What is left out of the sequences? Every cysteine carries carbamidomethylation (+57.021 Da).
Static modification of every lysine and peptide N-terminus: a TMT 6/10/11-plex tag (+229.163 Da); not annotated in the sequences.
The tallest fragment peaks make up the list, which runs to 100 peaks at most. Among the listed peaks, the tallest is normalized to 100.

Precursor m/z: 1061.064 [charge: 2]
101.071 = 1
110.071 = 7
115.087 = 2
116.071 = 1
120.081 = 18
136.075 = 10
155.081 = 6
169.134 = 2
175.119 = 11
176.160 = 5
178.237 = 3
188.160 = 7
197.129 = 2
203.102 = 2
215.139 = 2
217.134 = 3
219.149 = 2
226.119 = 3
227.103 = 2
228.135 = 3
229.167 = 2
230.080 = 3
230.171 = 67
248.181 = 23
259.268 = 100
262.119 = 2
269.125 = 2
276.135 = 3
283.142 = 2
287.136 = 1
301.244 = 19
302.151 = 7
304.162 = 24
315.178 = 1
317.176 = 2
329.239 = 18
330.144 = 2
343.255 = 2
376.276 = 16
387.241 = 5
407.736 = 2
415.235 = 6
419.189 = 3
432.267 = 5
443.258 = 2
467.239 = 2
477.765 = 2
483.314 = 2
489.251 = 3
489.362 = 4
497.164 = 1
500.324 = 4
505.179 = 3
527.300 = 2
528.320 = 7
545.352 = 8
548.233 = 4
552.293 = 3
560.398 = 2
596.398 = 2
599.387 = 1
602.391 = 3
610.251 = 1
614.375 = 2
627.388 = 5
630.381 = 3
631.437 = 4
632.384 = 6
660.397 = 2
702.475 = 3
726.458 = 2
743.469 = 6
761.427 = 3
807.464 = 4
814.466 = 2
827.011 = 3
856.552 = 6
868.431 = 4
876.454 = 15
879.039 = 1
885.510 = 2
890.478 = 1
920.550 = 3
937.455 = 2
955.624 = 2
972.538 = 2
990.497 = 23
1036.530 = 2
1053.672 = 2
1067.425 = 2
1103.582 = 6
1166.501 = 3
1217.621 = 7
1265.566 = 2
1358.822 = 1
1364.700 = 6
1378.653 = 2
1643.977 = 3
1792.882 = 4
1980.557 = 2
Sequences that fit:
1. VPGFLLVVFQEDEN(+0.98)ER, probability 0.99
Explained intensity: 37%
Bonds covered: 11 of 15
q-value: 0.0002
From protein: Putative NAD(P)H nitroreductase YfhC (yfhC, O31571)
Location: 99-114
Species: Bacillus subtilis
Order taken from the database: P2-G3, F9-D12
Fragment assignments:
- 175.119: y1
- 304.162: y2
- 419.189: y3
- 548.233: y4
- 1067.425: y8
- 1166.501: y9
- 1265.566: y10
- 1378.653: y11
- 1792.882: y15
- 329.239: b1
- 483.314: b3
- 630.381: b4
- 743.469: b5
- 856.552: b6
- 955.624: b7
- 287.136: y2-17
- 301.244: a1
- 602.391: a4
- 302.151: internal PGF
- 415.235: internal PGFL
- 528.320: internal PGFLL
- 627.388: internal PGFLLV
- 101.071: imm(Q)
- 120.081: imm(F)
- 230.171: intact tag

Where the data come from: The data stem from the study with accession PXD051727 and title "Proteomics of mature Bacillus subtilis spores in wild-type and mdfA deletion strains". Sample: Bacillus subtilis PY79. Conditions of this sample: strain: PY79; material: mature spores; extract: high pH reversed-phase peptide fraction; fraction: 5. Digestion of the proteins employed trypsin. Mass spectrometer used: Orbitrap Fusion.